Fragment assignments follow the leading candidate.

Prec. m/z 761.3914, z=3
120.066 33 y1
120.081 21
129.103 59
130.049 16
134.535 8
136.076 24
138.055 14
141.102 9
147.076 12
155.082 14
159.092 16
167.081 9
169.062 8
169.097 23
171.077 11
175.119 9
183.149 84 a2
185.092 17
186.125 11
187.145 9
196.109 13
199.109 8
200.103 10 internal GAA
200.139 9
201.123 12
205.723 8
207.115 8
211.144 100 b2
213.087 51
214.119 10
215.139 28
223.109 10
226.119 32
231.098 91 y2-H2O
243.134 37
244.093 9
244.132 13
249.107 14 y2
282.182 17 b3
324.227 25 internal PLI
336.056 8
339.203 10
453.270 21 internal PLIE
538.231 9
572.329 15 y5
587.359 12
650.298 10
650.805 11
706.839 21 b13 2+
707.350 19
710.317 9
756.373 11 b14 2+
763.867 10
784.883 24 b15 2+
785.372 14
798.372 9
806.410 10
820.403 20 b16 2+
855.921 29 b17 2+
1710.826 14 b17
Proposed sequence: LPAKDTRDNSAENVGAAPLIET
Match confidence: 90%
Formula: C96H160N28O36
Precursor mass error: -1.2 ppm
Bond coverage: 9 of 21
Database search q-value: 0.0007
Observed mass: 2281.152 Da

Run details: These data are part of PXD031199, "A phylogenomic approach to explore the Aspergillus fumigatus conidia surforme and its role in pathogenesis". Sample details: material: conidial surface peptides (trypsin shaving); medium: potato dextrose agar. Proteolysis: trypsin. Instrument for these spectra: Q Exactive HF.